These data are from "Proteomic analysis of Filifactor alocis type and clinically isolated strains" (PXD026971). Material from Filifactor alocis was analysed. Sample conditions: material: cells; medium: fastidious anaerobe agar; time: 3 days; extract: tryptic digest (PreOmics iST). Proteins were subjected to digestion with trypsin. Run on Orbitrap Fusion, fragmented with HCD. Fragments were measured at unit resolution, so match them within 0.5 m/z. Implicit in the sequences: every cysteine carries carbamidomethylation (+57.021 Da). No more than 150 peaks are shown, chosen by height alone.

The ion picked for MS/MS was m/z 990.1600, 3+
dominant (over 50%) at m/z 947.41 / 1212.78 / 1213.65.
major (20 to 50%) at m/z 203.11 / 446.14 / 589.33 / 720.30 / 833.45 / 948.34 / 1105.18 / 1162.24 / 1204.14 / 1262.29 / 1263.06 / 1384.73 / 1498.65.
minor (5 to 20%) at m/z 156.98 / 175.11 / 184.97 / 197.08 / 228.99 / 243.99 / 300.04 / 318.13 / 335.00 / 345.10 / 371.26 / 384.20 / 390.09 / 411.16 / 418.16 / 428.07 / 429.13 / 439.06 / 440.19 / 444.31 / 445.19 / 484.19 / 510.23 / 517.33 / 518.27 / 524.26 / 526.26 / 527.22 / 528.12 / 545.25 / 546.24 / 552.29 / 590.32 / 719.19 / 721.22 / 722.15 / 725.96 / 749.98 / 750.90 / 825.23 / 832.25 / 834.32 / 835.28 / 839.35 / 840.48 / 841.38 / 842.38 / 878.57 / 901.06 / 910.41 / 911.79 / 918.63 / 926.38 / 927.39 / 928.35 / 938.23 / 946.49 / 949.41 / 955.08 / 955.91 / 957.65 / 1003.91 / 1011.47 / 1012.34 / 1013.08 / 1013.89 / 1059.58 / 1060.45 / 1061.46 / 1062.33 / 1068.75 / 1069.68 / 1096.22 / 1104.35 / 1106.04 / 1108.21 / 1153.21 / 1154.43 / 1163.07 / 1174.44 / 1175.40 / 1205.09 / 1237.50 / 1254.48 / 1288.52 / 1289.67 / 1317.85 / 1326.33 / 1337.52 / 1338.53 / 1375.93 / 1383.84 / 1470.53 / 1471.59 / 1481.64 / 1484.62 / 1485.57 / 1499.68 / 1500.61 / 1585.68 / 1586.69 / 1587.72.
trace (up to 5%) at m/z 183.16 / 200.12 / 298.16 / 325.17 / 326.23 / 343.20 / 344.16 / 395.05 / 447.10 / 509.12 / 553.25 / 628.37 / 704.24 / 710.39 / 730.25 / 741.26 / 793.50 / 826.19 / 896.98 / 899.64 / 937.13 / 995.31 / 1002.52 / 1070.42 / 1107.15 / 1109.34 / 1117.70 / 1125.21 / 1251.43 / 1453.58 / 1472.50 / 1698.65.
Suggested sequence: TTDQVTDALMGHLSPLNNINIMAQSGAR
Reliability: confident
Mods: none | Theoretical neutral mass: 2967.4542 Da | Matched intensity: 47% | Backbone bonds with an ion: 19 of 27 | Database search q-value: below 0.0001 | Taxon: Filifactor alocis | Neutral mass: 2967.458 Da
Peak assignments: y1 (175.11), b2 (203.11), b3-H2O (300.04), b3 (318.13), y4 (390.09), b4-H2O (428.07), b4 (446.14), b4 M+1 (447.10), y5 (518.27), b5-H2O (527.22), b5 (545.25), b5 M+1 (546.24), y6 (589.33), y6 M+1 (590.32), y7 (720.30), y7 M+1 (721.22), y14²⁺ (749.98), y15²⁺ (793.50), b8 (832.25), y8 (833.45), y17²⁺ (918.63), y9 (947.41), y9 M+1 (948.34), b18²⁺ (955.08), b19²⁺ (1011.47), y10 (1060.45), y10 M+1 (1061.46), b20²⁺ (1068.75), b21²⁺ (1125.21), y22²⁺ (1162.24), y11 (1174.44), y11 M+1 (1175.40), y23²⁺ (1212.78), y24²⁺ (1262.29), y12 (1288.52), y12 M+1 (1289.67), y25²⁺ (1326.33), y26²⁺ (1383.84), y13-NH3 (1384.73), b14 (1470.53), b14 M+1 (1471.59), y14 (1498.65), y14 M+1 (1499.68), y15 (1585.68)